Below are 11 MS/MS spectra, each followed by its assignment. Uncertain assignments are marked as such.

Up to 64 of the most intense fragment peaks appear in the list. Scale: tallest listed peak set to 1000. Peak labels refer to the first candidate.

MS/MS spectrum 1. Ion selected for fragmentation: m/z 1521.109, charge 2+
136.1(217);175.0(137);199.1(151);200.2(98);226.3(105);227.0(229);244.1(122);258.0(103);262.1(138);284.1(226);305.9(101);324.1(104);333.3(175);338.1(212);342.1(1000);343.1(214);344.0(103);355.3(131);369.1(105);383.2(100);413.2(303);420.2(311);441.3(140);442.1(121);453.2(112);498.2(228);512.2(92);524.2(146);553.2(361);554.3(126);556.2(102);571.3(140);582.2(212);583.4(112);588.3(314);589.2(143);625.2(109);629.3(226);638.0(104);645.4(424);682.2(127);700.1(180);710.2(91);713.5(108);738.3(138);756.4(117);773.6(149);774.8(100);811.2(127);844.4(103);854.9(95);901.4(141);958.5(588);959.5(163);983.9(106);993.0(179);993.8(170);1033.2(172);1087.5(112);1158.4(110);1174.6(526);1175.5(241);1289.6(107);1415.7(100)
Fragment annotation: -
Top candidate: unassigned
Measured neutral mass: 3040.203 Da

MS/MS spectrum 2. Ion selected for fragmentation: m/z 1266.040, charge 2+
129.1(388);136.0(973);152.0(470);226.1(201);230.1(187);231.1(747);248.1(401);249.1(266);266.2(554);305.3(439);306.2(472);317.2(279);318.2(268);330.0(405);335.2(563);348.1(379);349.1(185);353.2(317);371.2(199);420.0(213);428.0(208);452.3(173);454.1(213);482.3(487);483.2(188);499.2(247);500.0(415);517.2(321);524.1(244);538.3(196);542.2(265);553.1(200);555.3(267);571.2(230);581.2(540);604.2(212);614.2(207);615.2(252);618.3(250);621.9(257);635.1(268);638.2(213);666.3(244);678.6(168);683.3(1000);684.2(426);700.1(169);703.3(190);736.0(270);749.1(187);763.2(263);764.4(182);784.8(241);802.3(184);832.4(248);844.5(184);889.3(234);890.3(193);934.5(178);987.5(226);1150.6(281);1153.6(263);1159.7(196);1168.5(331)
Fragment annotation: -
Top candidate: not identified
Measured neutral mass: 2530.065 Da

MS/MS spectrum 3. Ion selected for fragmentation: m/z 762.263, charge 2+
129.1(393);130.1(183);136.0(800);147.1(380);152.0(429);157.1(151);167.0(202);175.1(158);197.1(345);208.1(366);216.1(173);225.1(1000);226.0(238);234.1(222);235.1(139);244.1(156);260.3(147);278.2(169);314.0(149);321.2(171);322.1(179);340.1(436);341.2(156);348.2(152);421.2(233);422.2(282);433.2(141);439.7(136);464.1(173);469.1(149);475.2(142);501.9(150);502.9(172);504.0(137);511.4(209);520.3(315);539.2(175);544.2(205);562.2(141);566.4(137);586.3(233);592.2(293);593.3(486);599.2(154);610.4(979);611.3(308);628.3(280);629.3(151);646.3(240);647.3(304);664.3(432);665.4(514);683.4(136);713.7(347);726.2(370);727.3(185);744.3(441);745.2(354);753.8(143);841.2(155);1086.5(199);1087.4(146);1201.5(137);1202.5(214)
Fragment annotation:
147.1 → y1 +K
234.1 → y2 +S
321.2 → y3 +S
422.2 → y4 +T
225.1 → b2 +SH
340.1 → b3 +D
129.1 → y1-H2O
216.1 → y2-H2O
1086.5 → y10-H3PO4
1201.5 → y11-H3PO4
322.1 → b3-H2O
726.2 → b7-H3PO4
841.2 → b8-H3PO4
421.2 → b8-H3PO4++
502.9 → b9-H3PO4++
197.1 → a2
713.7 → prec-H3PO4++
136.0 → imm. Y
727.3 → b7-H3PO4 M+1
1087.4 → y10-H3PO4 M+1
Top candidate: SHDS(ph)DDSDYTSSK
Assignment confidence: tentative
Other possibilities: SHDSDDS(ph)DYTSSK (speculative); SHDSDDSDYT(ph)SSK (speculative)
Measured neutral mass: 1522.511 Da

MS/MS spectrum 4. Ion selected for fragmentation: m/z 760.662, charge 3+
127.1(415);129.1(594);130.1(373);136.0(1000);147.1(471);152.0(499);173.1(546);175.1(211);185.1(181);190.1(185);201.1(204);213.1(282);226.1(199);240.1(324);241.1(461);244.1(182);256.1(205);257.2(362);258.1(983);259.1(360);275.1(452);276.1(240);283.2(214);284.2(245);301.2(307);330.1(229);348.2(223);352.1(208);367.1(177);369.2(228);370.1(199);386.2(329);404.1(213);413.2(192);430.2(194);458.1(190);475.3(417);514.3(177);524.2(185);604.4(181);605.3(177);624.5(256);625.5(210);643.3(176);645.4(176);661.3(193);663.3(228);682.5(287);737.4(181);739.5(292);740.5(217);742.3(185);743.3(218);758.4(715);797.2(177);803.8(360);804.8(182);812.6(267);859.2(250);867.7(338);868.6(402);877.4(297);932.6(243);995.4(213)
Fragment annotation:
147.1 → y1 +K
275.1 → y2 +Q
404.1 → y3 +E
475.3 → y4 +A
604.4 → y5 +E
661.3 → y6 +G
758.4 → y7 +P
797.2 → y14++
173.1 → b2 +GD
301.2 → b3 +Q
430.2 → b4 +E
129.1 → y1-H2O
257.2 → y2-H2O
643.3 → y6-H2O
812.6 → y15-H3PO4++
283.2 → b3-H2O
413.2 → b4-NH3
Top candidate: GDQEEELDRPVSS(ph)PGEAEQK
Assignment confidence: good
Other possibilities: GDQEEELDRPVS(ph)SPGEAEQK (speculative)
Theoretical neutral mass: 2278.9591 Da; Measured neutral mass: 2278.964 Da; Order not shown by the fragments: G1-D2, L7-S13

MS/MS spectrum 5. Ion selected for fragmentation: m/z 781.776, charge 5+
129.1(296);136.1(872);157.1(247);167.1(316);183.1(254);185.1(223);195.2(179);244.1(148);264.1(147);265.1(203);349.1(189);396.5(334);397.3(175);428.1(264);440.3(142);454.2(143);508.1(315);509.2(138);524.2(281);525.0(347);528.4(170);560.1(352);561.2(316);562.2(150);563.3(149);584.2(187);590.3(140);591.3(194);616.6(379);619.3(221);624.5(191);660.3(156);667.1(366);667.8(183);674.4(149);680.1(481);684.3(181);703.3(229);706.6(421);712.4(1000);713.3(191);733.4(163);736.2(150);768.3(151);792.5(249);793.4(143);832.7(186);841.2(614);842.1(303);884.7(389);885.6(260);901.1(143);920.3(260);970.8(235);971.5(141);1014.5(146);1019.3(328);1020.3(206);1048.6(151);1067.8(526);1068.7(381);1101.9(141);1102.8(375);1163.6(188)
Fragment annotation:
624.5 → y5
792.5 → y7 +PA
440.3 → y8++ +S
560.1 → y11++ +APA
616.6 → y12++ +L
667.1 → y13++ +T
841.2 → y16++ +PNH
884.7 → y17++ +S
920.3 → y18++ +A
970.8 → y19++ +T
1019.3 → y20++ +P
680.1 → y20+++
1102.8 → y21++ +S(ph)
185.1 → b2 +IA
591.3 → b5 +KT(ph)P
167.1 → b2-H2O
660.3 → b6-H3PO4
793.4 → y7 M+1
Top candidate: IAKT(ph)PS(ph)PPEEPSPLPS(ph)PTASPNHTLAPASPAPVRPR
Assignment confidence: tentative
Other possibilities: IAKTPS(ph)PPEEPS(ph)PLPS(ph)PTASPNHTLAPASPAPVRPR (speculative); IAKT(ph)PS(ph)PPEEPS(ph)PLPSPTASPNHTLAPASPAPVRPR (speculative); IAKT(ph)PSPPEEPS(ph)PLPS(ph)PTASPNHTLAPASPAPVRPR (speculative)
Measured neutral mass: 3903.844 Da

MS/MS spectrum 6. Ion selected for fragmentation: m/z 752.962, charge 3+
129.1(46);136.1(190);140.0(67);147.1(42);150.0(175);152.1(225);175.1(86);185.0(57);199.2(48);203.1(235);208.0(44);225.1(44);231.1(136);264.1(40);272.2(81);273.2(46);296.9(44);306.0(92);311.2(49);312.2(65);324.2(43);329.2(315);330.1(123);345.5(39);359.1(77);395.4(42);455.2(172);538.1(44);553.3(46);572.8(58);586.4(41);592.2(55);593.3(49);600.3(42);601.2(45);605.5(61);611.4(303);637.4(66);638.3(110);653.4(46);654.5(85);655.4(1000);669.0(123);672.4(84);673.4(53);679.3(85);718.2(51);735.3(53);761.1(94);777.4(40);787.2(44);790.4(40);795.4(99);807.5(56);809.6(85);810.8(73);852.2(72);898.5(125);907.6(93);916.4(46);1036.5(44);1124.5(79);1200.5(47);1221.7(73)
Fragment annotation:
175.1 → y1 +R
329.2 → y3 +PG
777.4 → y7
809.6 → y14++
231.1 → b2 +TE
359.1 → b3 +Q
311.2 → y3-H2O
312.2 → y3-NH3
592.2 → y6-H3PO4
296.9 → y6-H3PO4++
679.3 → y7-H3PO4
807.5 → y8-H3PO4
1036.5 → y10-H3PO4
600.3 → y11-H3PO4++
669.0 → y12-H3PO4++
638.3 → b6-H3PO4
735.3 → b13-H3PO4++
203.1 → a2
795.4 → a7
455.2 → y5-H3PO4 or b4-NH3
761.1 → y14-H3PO4++ or y13++
136.1 → imm. Y
Top candidate: TEQLS(ph)PSHYNDQSHGS(ph)PGR
Assignment confidence: good
Other possibilities: nothing close
Theoretical neutral mass: 2255.8634 Da; Measured neutral mass: 2255.864 Da; Order not shown by the fragments: T1-E2, L4-S5, P6-Q12, S13-S16, P17-G18

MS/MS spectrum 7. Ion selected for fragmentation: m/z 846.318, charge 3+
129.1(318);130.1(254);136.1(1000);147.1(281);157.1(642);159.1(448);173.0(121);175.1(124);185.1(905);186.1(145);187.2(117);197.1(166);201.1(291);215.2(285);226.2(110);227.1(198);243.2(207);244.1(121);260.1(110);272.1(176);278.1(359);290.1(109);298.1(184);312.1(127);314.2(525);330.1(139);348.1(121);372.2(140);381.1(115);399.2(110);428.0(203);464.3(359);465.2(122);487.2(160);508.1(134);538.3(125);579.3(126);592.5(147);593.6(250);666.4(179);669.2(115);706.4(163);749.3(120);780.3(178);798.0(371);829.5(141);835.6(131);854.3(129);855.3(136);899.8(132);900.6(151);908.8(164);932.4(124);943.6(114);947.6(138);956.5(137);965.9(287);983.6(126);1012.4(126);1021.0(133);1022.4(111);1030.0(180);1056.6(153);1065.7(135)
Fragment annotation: -
Top candidate: no confident match
Measured neutral mass: 2535.932 Da

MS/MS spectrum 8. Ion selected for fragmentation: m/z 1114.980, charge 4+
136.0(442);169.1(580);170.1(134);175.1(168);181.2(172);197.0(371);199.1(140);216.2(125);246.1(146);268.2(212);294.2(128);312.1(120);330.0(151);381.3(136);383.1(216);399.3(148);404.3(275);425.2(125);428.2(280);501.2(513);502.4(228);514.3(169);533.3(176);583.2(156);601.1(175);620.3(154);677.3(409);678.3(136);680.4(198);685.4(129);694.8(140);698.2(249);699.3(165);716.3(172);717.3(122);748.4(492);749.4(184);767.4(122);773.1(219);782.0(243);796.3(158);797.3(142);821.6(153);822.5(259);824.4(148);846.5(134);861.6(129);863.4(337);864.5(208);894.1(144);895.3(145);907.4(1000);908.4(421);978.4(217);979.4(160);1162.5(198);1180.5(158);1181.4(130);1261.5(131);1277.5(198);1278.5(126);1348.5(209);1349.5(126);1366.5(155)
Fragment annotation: -
Top candidate: unknown
Measured neutral mass: 4455.891 Da

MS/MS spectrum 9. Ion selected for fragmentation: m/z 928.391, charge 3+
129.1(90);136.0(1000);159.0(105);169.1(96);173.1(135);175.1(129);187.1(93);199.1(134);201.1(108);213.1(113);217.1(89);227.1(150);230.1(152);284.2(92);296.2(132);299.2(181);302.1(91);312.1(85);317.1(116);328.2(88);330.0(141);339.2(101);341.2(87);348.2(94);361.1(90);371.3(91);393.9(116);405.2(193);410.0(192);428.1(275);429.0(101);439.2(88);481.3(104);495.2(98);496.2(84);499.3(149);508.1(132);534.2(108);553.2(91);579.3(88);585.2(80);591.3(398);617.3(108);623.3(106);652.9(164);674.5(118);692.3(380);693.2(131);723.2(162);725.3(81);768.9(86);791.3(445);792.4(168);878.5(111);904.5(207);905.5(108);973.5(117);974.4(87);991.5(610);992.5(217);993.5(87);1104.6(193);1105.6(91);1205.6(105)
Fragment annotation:
175.1 → y1 +R
405.2 → y3 +TE
534.2 → y4 +E
591.3 → y5 +G
296.2 → y5++
692.3 → y6 +T
791.3 → y7 +V
904.5 → y8 +L
991.5 → y9 +S
1104.6 → y10 +I
1205.6 → y11 +T
230.1 → b2 +DN
317.1 → b3 +S
973.5 → y9-H2O
213.1 → b2-NH3
499.3 → b5-H3PO4
725.3 → b7-H3PO4
299.2 → b3-H2O or b5++
693.2 → y6 M+1
792.4 → y7 M+1
905.5 → y8 M+1
974.4 → y9-H2O M+1
992.5 → y9 M+1
1105.6 → y10 M+1
Top candidate: DNSIS(ph)PES(ph)DVDTASTISLVTGETER
Assignment confidence: tentative
Other possibilities: DNSIS(ph)PESDVDTAS(ph)TISLVTGETER (speculative); DNSIS(ph)PESDVDT(ph)ASTISLVTGETER (speculative); DNS(ph)IS(ph)PESDVDTASTISLVTGETER (speculative)
Measured neutral mass: 2782.151 Da

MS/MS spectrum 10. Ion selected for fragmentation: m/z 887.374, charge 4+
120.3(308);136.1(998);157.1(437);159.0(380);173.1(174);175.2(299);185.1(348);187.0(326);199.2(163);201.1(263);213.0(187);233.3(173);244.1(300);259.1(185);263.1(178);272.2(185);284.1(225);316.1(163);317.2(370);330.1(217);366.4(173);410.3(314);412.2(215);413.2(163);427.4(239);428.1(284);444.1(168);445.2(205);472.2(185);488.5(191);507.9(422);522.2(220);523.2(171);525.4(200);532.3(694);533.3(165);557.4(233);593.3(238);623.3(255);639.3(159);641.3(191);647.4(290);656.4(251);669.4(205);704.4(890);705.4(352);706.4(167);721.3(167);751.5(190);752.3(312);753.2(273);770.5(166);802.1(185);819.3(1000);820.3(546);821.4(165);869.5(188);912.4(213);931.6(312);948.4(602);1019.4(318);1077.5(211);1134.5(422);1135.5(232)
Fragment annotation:
175.2 → y1 +R
317.2 → y3 +AA
445.2 → y4 +Q
532.3 → y5 +S
647.4 → y6 +D
704.4 → y7 +G
819.3 → y8 +D
410.3 → y8++
948.4 → y9 +E
1019.4 → y10 +A
1134.5 → y11 +D
641.3 → y12++ +F
185.1 → b2 +AL
656.4 → b7
751.5 → b8-H2O
157.1 → a2 or y1-H2O
120.3 → imm. F
533.3 → y5 M+1
705.4 → y7 M+1
820.3 → y8 M+1
1135.5 → y11 M+1
Top candidate: ALLGTSLLLDGVES(ph)ES(ph)DEEFFDAEDGDSQAAR
Assignment confidence: speculative
Other possibilities: ALLGTS(ph)LLLDGVESES(ph)DEEFFDAEDGDSQAAR (speculative); ALLGTS(ph)LLLDGVES(ph)ESDEEFFDAEDGDSQAAR (speculative); ALLGT(ph)SLLLDGVESES(ph)DEEFFDAEDGDSQAAR (speculative)
Measured neutral mass: 3545.467 Da

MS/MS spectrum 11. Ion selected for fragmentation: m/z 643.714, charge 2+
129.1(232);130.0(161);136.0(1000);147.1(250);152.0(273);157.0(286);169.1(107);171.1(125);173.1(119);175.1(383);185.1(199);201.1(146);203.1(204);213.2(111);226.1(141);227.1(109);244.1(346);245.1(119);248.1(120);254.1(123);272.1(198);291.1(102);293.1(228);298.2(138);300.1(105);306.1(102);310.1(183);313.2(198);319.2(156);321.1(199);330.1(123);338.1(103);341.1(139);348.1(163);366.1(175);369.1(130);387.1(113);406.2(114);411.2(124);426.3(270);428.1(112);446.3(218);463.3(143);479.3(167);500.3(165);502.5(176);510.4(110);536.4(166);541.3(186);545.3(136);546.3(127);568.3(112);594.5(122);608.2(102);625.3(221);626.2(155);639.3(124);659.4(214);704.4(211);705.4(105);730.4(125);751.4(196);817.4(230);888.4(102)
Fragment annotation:
147.1 → y1 +K
244.1 → y2 +P
411.2 → y3 +S(ph)
639.3 → y5 +DL
203.1 → b2 +SD
129.1 → y1-H2O
226.1 → y2-H2O
313.2 → y3-H3PO4
426.3 → y4-H3PO4
541.3 → y5-H3PO4
704.4 → y6-H3PO4
185.1 → b2-H2O
272.1 → b3-H3PO4
387.1 → b4-H3PO4
175.1 → a2
136.0 → imm. Y
705.4 → y6-H3PO4 M+1
Top candidate: SDS(ph)DYDLS(ph)PK
Assignment confidence: good
Other possibilities: S(ph)DSDYDLS(ph)PK (speculative)
Theoretical neutral mass: 1285.4153 Da; Measured neutral mass: 1285.413 Da; Order not shown by the fragments: S1-D2, S3-Y5, D6-L7

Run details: The sample material stems from Mus musculus. The instrument in this experiment was Orbitrap Fusion Lumos. Low-resolution MS/MS; allow 0.5 m/z on fragment masses.